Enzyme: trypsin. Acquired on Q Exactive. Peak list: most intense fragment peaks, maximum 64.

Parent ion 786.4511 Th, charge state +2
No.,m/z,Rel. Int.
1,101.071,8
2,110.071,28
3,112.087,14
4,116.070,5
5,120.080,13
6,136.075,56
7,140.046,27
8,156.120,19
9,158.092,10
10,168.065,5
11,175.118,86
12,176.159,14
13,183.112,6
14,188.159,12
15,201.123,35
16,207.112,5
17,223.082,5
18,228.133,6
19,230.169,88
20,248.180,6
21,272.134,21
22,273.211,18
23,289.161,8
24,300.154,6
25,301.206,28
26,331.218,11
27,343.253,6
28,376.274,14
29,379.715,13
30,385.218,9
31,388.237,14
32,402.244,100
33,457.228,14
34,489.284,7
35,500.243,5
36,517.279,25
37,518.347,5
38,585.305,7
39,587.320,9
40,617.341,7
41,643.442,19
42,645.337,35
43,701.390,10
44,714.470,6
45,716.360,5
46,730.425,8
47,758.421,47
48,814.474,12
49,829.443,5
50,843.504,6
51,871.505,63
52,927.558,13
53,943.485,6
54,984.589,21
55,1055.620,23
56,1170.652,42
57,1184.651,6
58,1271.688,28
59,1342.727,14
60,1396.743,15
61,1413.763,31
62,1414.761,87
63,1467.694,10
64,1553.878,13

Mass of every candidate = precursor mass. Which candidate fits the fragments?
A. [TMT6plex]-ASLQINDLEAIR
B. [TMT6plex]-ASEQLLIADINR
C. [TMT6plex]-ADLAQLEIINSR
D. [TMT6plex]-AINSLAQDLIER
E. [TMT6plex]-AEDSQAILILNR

B
Matched b and y ions per candidate: 5 for A, 17 for B, 4 for C, 4 for D and 6 for E.

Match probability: 99%
Fragment annotation: [(402.244, "y3"), (230.169, "intact tag"), (175.118, "y1"), (871.505, "b6"), (758.421, "b5"), (1170.652, "b9"), (645.337, "b4"), (1271.688, "y11"), (301.206, "b1"), (517.279, "b3"), (1055.620, "b8"), (984.589, "b7"), (272.134, "y2-NH3"), (273.211, "a1"), (112.087, "imm(R-NH3)"), (388.237, "b2"), (927.558, "y8"), (814.474, "y7"), (701.390, "y6"), (158.092, "y1-NH3"), (385.218, "y3-NH3"), (289.161, "y2"), (730.425, "a5"), (101.071, "imm(Q)"), (489.284, "a3"), (617.341, "a4"), (1184.651, "y10"), (228.133, "internal-IN"), (843.504, "a6"), (300.154, "internal-IAD"), (500.243, "y4-NH3")]